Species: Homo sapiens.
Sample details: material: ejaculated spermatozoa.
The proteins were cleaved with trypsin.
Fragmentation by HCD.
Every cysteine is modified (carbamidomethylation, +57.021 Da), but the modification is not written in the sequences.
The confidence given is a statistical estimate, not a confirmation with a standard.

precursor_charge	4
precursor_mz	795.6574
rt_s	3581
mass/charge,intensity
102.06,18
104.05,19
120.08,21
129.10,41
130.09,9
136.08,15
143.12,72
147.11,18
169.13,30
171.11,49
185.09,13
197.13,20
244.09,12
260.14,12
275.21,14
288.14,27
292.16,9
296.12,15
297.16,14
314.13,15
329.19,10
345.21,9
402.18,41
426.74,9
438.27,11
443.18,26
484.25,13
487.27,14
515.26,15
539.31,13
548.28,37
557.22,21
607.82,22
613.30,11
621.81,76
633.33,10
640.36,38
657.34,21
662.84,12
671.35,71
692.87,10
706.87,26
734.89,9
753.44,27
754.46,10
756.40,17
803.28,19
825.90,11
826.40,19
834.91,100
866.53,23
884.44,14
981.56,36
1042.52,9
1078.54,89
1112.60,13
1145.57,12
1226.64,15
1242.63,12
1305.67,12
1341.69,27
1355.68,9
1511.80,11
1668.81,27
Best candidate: VAPVKVHQYDQFVPSEENMDLLTTYKK
Conf.: confident
Alternatives: none close
Mods: none
Monoisotopic mass: 3178.6009 Da
Precursor mass error: -0.1 ppm
Intensity explained: 58%
Protein: Stabilizer of axonemal microtubules 1 (SAXO1, Q8IYX7)
Taxon: Homo sapiens
Neutral mass: 3178.600 Da
Residues whose order the peaks leave open: V1-A2, P3-Q11, P14-E16
Ions assigned: immonium E at 102.06, immonium M at 104.05, immonium F at 120.08, y1-H2O at 129.10, y1-NH3 at 130.09, immonium Y at 136.08, a2 at 143.12, y1 at 147.11, int(PV-CO) at 169.13, b2 at 171.11, int(PS) at 185.09, int(PV) at 197.13, int(DQ) at 244.09, y2 at 275.21, int(YK) at 292.16, int(PSE-H2O) at 296.12, int(PSE) at 314.13, y3 at 438.27, int(PSEE) at 443.18, y4 at 539.31, int(PSEEN) at 557.22, b11^2+ at 633.33, y5 at 640.36, b12^2+ at 706.87, y6 at 753.44, b13^2+ at 756.40, y14-H2O^2+ at 825.90, y14-NH3^2+ at 826.40, y14^2+ at 834.91, y7 at 866.53, y15^2+ at 884.44, y8 at 981.56, y9 at 1112.60, y10 at 1226.64, y11 at 1355.68, b13 at 1511.80, y14 at 1668.81